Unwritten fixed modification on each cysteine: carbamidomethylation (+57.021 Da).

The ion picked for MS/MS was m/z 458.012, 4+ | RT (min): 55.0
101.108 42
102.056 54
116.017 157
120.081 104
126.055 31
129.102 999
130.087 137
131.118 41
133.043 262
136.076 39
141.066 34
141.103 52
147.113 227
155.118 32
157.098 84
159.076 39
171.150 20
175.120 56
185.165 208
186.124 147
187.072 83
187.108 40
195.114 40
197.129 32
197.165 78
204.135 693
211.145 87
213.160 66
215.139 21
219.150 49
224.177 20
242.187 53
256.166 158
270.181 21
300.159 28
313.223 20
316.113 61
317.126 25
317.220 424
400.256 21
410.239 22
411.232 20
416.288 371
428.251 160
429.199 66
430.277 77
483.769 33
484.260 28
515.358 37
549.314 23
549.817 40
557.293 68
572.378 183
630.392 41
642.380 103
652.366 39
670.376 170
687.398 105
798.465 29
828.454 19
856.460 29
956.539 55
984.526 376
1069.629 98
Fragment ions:
101.108	a1
102.056	immonium E
129.102	y1-18
130.087	y1-17
133.043	immonium C(cam)
147.113	y1
157.098	GV internal
159.076	AD-28 internal
185.165	VL-28 internal
186.124	y2-18
187.072	AD internal
187.108	y2-17
204.135	y2
213.160	VL internal
224.177	b2-18
242.187	b2
256.166	GVV internal
270.181	VLG internal
300.159	LAD internal
313.223	b3
316.113	ADE internal
317.126	CGV internal
317.220	y3
400.256	a4
410.239	b4-18
416.288	y4
428.251	b4
429.199	LADE internal
483.769	b9-18^2+
484.260	b9-17^2+
515.358	y5
549.314	b10^2+
557.293	b5
572.378	y6
642.380	a6
652.366	b6-18
670.376	b6
798.465	b7
Candidate peptides: {"KLADELKGELCGVVLGK": "99%"}
Modified residues: only the fixed ones
Molecular formula: C80H141N21O25S
Calculated mass: 1828.0128 Da
Bonds covered: 13 of 16

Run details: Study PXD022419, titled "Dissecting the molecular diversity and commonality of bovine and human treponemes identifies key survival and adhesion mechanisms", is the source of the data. Experimental condition: material: cell pellet. The protein sample was treated with trypsin for digestion. Run on Q Exactive.